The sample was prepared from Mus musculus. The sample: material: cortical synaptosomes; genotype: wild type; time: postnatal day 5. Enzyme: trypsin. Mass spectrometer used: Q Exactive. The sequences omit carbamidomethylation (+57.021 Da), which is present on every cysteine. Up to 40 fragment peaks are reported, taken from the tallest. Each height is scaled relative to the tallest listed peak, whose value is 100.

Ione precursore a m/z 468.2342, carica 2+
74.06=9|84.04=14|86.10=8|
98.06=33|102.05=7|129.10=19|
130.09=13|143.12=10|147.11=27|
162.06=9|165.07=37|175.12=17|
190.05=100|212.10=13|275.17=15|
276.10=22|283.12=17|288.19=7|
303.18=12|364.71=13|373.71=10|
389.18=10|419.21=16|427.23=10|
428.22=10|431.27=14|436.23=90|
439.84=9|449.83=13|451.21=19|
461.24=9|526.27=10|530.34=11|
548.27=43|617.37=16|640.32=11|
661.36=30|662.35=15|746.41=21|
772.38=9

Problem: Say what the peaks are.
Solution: imm. E-H2O 84.04, imm. E 102.05, a(1) 162.06, y(1) 175.12, b(1) 190.05, y(2) 303.18, y(6)-H2O²⁺ 364.71, y(6)²⁺ 373.71, y(3) 431.27, precursor-CH4SO²⁺ 436.23, y(4) 530.34, y(5) 617.37, y(6) 746.41

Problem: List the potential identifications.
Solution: (+42.01)-M(+15.99)ESVKQR [99%]